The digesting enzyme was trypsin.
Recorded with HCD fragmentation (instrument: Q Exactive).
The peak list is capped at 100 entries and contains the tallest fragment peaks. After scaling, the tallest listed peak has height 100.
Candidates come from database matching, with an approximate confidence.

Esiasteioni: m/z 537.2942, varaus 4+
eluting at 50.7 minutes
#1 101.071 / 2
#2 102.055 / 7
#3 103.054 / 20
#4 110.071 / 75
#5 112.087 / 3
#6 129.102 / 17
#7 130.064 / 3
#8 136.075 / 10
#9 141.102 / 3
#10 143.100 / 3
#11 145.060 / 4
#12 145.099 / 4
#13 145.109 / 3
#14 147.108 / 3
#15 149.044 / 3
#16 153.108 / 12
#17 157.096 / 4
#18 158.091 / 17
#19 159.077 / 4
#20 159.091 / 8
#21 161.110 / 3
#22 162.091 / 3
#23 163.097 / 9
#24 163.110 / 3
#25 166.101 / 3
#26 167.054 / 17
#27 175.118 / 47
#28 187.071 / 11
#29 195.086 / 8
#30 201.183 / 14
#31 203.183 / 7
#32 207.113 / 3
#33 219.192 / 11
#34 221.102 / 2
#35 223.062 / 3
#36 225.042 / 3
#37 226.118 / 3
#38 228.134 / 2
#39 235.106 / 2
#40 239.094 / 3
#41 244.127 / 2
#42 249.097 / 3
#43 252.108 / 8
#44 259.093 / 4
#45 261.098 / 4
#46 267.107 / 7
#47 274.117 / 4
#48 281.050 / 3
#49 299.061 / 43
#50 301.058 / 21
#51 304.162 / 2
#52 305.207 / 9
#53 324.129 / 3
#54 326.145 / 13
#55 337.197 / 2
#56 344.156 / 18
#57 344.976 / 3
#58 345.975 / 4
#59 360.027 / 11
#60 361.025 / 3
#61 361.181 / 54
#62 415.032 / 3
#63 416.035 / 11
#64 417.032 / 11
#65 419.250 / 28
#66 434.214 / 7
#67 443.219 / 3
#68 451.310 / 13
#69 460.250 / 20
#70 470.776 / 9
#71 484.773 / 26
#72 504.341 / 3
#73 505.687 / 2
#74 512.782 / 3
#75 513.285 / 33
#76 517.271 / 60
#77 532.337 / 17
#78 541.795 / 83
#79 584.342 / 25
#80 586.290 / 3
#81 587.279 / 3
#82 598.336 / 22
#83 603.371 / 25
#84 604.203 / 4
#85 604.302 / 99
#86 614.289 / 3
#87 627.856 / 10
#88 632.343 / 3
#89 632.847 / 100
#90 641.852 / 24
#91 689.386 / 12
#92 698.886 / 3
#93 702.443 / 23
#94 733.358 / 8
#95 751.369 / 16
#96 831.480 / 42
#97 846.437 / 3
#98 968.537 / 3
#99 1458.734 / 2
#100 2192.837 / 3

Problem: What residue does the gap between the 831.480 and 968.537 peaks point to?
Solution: Gap 137.057: histidine (H), residue mass 137.059.

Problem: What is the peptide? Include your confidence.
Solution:
#1 [iTRAQ8plex]-NLAVEHGGLSLFSGVGER, confident

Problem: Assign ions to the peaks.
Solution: 632.85 (b10-18^2+); 604.30 (y6); 541.80 (b8^2+); 110.07 (immonium H); 517.27 (y5); 361.18 (y3); 175.12 (y1); 831.48 (b5); 513.29 (b7^2+); 419.25 (b1); 484.77 (b6^2+); 603.37 (b3); 641.85 (b10^2+); 702.44 (b4); 598.34 (b9^2+); 460.25 (y4); 344.16 (y3-17); 129.10 (GV-28 internal); 158.09 (y1-17); 532.34 (b2); 751.37 (y7); 689.39 (b11-18^2+); 187.07 (GE internal); 252.11 (HGG internal); 195.09 (HG internal); 733.36 (y7-18); 102.06 (immonium E); 267.11 (EH internal); 159.08 (GE-28 internal); 145.06 (SG internal); 157.10 (GV internal); 846.44 (y8-18); 586.29 (y6-18); 587.28 (y6-17); 324.13 (EHG internal); 207.11 (FS-28 internal); 504.34 (a2); 112.09 (immonium R-17); 226.12 (SGV-18 internal); 968.54 (b6); 249.10 (EH-18 internal); 443.22 (y4-17); 244.13 (SGV internal); 235.11 (FS internal); 304.16 (y2); 228.13 (GGL internal)